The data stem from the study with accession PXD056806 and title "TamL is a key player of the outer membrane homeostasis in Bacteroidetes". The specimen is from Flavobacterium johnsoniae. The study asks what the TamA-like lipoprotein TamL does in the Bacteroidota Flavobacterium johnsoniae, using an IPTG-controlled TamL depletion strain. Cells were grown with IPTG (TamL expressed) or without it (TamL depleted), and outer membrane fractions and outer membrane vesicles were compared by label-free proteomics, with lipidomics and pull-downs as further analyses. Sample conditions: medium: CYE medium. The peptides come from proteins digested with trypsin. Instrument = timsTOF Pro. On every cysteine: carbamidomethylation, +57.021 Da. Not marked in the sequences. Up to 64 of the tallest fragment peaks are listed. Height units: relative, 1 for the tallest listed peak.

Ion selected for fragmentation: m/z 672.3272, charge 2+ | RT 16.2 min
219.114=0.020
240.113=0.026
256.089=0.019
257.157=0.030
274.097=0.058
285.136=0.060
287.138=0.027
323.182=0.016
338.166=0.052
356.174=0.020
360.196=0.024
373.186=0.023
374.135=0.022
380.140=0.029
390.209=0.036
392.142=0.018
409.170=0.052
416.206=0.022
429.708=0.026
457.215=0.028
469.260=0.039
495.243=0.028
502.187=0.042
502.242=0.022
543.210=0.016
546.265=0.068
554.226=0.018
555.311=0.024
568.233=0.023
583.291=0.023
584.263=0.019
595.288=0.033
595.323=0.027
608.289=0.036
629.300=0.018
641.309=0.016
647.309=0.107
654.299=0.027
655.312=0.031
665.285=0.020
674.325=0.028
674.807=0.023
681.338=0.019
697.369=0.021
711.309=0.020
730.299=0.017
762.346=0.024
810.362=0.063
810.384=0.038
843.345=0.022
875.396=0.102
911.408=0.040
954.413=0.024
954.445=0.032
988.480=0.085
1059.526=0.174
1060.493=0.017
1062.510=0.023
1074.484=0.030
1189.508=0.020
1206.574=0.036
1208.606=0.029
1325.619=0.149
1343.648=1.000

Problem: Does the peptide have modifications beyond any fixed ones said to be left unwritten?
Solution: Modifications to report: none.

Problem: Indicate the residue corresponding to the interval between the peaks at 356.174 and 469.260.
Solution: The spacing comes out at 113.086. That corresponds to leucine or isoleucine (L/I), residue mass 113.084.

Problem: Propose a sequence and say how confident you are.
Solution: HFALNNQETNR
P(correct): 99%

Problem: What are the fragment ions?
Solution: 285.136 -> b2, 338.166 -> b3-H2O, 356.174 -> b3, 373.186 -> y3-NH3, 390.209 -> y3, 469.260 -> b4, 583.291 -> b5, 595.288 -> y10-NH3(2+), 629.300 -> y5-H2O, 647.309 -> y5, 875.396 -> y7, 954.445 -> b8, 988.480 -> y8, 1059.526 -> y9, 1206.574 -> y10, 1343.648 -> precursor

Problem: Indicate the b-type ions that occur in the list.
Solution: b2, b3, b4, b5 and b8.

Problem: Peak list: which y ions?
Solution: y3, y5, y7, y8, y9 and y10.